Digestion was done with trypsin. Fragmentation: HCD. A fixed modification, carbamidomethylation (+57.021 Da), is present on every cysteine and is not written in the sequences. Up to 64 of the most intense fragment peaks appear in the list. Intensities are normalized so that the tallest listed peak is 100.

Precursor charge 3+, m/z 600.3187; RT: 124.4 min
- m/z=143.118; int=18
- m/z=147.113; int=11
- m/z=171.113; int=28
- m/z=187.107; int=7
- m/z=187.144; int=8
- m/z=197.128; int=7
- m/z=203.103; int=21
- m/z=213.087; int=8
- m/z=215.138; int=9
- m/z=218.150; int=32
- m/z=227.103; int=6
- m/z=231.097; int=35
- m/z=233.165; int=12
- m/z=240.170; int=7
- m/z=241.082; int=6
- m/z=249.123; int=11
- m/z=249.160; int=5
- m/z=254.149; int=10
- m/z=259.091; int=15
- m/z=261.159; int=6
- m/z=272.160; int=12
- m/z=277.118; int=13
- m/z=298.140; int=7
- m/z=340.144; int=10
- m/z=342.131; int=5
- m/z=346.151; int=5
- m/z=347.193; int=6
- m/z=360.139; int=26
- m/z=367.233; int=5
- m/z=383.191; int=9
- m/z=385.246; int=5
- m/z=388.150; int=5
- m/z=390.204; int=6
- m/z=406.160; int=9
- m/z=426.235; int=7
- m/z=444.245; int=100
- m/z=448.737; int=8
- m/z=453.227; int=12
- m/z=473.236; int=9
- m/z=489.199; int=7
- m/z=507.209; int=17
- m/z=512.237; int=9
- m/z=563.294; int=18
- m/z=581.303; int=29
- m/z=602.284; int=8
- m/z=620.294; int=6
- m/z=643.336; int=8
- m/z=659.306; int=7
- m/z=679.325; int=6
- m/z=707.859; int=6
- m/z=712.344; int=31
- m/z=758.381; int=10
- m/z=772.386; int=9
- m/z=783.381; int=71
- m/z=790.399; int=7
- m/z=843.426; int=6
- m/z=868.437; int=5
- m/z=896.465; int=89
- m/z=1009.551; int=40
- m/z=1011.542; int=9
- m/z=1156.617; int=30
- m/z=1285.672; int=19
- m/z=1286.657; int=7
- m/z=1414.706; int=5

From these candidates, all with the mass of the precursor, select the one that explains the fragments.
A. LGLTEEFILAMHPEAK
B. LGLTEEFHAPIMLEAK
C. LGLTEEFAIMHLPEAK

Best fit: A
Matched fragment ions of the b and y series: 20 for A, 14 for B and 15 for C.

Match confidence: 99%
Identified fragments: 143.118 [a2] | 147.113 [y1] | 171.113 [b2] | 187.144 [int(LT-CO)] | 197.128 [int(LT-H2O)] | 203.103 [int(TE-CO)] | 213.087 [int(TE-H2O)] | 215.138 [int(LT)] | 218.150 [y2] | 227.103 [int(PE)] | 231.097 [int(TE)] | 233.165 [int(FI-CO)] | 241.082 [int(EE-H2O)] | 249.123 [int(EF-CO)] | 254.149 [int(GLT-H2O)] | 259.091 [int(EE)] | 261.159 [int(FI)] | 272.160 [int(GLT)] | 277.118 [int(EF)] | 298.140 [int(PEA)] | 340.144 [int(AMH)] | 342.131 [int(TEE-H2O)] | 347.193 [y3] | 360.139 [int(TEE)] | 367.233 [b4-H2O] | 383.191 [y7-H2O^2] | 385.246 [b4] | 388.150 [int(EEF-H2O)] | 390.204 [int(EFI)] | 406.160 [int(EEF)] | 426.235 [y4-H2O] | 444.245 [y4] | 448.737 [y8^2] | 453.227 [int(LAMH)] | 507.209 [int(TEEF)] | 563.294 [y5-H2O] | 581.303 [y5] | 643.336 [b6] | 707.859 [y12^2] | 712.344 [y6] | 758.381 [y13^2] | 772.386 [b7-H2O] | 783.381 [y7] | 790.399 [b7] | 843.426 [y15^2] | 896.465 [y8] | 1009.551 [y9] | 1156.617 [y10] | 1285.672 [y11] | 1414.706 [y12]